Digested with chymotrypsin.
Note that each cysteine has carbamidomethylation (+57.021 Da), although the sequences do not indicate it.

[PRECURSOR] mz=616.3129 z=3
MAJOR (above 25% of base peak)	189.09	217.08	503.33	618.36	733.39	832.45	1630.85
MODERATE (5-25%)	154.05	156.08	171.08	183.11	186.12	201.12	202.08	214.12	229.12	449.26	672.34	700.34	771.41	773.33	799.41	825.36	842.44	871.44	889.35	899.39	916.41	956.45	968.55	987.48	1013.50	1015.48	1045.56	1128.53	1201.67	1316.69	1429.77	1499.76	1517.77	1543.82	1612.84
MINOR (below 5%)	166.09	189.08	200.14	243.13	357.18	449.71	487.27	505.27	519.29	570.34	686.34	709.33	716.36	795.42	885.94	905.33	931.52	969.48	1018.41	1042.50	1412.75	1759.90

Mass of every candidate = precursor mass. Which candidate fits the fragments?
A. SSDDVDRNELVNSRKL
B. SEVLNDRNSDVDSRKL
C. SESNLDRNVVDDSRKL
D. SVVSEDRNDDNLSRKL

Candidate C, SESNLDRNVVDDSRKL.

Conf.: confident
Explained peaks: 1630.85 (y(14)) | 733.39 (y(6)) | 503.33 (y(4)) | 189.09 (a(2)) | 832.45 (y(7)) | 217.08 (b(2)) | 618.36 (y(5)) | 201.12 (internal-LD-CO) | 1543.82 (y(13)) | 916.41 (b(8)) | 1015.48 (b(9)) | 1201.67 (y(10)) | 1316.69 (y(11)) | 229.12 (internal-LD) | 186.12 (internal-NV-CO) | 987.48 (a(9)) | 1429.77 (y(12)) | 1612.84 (y(14)-H2O) | 214.12 (internal-NV) | 871.44 (y(15)-H2O^2) | 899.39 (b(8)-NH3) | 202.08 (internal-SN) | 1045.56 (y(9)) | 200.14 (y(3)-NH3^2) | 931.52 (y(8)) | 1412.75 (y(12)-NH3) | 449.71 (b(8)-H2O^2) | 1759.90 (y(15)) | 716.36 (y(6)-NH3)